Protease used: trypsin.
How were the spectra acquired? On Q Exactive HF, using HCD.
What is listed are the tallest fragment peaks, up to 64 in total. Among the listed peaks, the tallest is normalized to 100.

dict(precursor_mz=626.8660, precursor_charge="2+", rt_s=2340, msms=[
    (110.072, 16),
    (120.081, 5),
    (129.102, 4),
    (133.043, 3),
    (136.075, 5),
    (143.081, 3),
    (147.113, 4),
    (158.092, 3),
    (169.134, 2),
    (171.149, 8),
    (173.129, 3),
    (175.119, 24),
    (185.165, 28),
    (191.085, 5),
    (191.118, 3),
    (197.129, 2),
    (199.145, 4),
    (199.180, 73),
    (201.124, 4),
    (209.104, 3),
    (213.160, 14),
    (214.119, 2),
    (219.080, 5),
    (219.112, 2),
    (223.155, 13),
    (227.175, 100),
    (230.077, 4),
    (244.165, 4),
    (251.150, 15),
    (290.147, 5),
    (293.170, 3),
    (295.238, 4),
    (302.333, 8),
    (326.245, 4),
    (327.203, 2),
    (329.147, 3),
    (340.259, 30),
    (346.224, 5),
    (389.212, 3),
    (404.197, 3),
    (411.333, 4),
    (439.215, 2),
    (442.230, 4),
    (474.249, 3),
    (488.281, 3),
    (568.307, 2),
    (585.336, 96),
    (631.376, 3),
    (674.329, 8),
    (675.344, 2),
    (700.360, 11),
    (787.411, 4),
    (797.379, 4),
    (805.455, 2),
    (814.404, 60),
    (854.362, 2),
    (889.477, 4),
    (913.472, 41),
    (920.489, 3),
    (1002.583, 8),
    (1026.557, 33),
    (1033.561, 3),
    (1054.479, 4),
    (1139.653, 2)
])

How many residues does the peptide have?
Residues: 11.

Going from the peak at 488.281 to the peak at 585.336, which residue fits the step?
The step is 97.055; proline (P) has residue mass 97.053 and matches it.

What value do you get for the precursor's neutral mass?
From (m/z − 1.00728) × 2 we get 1251.717 Da.

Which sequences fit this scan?
LLLVNDPVVDR (very high, 99%)

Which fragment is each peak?
* 158.092 = y1-NH3
* 169.134 = int PV-CO
* 171.149 = int VV-CO
* 175.119 = y1
* 185.165 = int LV-CO
* 197.129 = int PV
* 199.145 = int VV
* 199.180 = a2
* 213.160 = int LV
* 214.119 = int VN
* 227.175 = b2
* 230.077 = int ND
* 290.147 = y2
* 293.170 = y5++
* 326.245 = int LLV
* 327.203 = int LVN
* 329.147 = int VND
* 340.259 = b3
* 389.212 = y3
* 442.230 = int LVND
* 488.281 = y4
* 568.307 = y5-NH3
* 585.336 = y5
* 700.360 = y6
* 797.379 = y7-NH3
* 814.404 = y7
* 913.472 = y8
* 1026.557 = y9

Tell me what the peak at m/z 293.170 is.
m/z 293.170, ion y5++, the last 5 residues (PVVDR), charge 2+.

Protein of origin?
Small ribosomal subunit protein uS2 (QR46_2418, A0A132NU42), residues 126 to 136.

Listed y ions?
y1, y2, y3, y4, y5, y6, y7, y8 and y9.

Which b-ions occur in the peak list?
b2 and b3.